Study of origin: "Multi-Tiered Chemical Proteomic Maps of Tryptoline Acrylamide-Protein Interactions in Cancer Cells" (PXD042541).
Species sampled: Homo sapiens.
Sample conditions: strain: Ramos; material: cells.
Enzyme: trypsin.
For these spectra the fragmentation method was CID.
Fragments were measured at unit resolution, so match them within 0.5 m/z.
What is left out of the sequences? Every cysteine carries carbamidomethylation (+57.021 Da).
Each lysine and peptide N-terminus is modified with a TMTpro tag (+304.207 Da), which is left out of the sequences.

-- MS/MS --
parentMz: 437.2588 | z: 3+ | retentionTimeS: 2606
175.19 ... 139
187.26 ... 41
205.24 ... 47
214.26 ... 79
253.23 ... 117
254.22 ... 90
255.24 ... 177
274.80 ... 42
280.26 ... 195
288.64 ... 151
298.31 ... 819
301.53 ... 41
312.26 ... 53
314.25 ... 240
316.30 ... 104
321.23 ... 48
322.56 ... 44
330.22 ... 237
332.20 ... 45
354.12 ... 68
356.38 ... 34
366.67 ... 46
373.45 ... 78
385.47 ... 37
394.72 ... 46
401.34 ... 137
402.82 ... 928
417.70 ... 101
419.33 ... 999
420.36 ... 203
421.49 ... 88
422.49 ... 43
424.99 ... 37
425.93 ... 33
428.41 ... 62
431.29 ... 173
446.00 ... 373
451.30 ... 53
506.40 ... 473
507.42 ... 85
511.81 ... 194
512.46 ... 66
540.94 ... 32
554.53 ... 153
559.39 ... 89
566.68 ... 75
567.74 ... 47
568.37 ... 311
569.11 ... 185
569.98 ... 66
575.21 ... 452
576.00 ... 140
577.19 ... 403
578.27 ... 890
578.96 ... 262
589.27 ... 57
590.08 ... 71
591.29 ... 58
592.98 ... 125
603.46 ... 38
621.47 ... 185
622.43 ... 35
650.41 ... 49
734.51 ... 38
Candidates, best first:
  DRIDAFLR [0.99]
PTMs: only the fixed ones
Molecular formula: C52[13C]7H97N15[15N]2O16
Error: +5.4 ppm
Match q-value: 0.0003
Species: Homo sapiens
Order not fixed by the main ion series: A5-F6
Assigned peaks:
175.19  y1
402.82  b4²⁺
446.00  y7²⁺
506.40  y4
507.42  y4 M+1
511.81  b6²⁺
559.39  b2-NH3 or b7-H2O²⁺
568.37  b7²⁺
603.46  y5-H2O
621.47  y5
622.43  y5 M+1
734.51  y6